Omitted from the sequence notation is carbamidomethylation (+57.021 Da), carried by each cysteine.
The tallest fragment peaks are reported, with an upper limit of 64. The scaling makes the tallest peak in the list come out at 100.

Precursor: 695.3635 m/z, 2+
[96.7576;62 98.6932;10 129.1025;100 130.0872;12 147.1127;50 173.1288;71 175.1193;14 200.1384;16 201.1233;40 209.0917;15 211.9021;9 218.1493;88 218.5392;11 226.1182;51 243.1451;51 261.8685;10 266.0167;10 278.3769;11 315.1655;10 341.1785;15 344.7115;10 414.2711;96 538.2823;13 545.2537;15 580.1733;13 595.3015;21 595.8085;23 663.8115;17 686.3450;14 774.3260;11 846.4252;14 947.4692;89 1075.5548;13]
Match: SLNKTEDSTPVAK
Est. probability: 99%
Modified residues: none; Formula: C58H100N16O23; Calculated monoisotopic mass: 1388.7147 Da; Precursor mass error: -1.6 ppm; Explained intensity: 70%; Backbone bonds with an ion: 7 of 12; Order not fixed by the main ion series: S1-L2, E6-T9, P10-V11
Fragment assignments:
129.1025  y1-H2O
130.0872  y1-NH3
147.1127  y1
173.1288  a2
200.1384  y2-H2O
201.1233  b2
218.1493  y2
243.1451  internal NK
315.1655  b3
414.2711  y4
538.2823  y10++
595.3015  y11++
595.8085  y11++ 13C
846.4252  y8
947.4692  y9
1075.5548  y10

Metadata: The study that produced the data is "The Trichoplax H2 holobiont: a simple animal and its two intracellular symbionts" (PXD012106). The biological material was derived from Trichoplax sp. H2. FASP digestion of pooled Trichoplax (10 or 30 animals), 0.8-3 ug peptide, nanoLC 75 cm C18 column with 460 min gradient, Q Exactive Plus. Sample conditions: material: whole animals. Proteins were digested with trypsin. For these spectra the fragmentation method was HCD.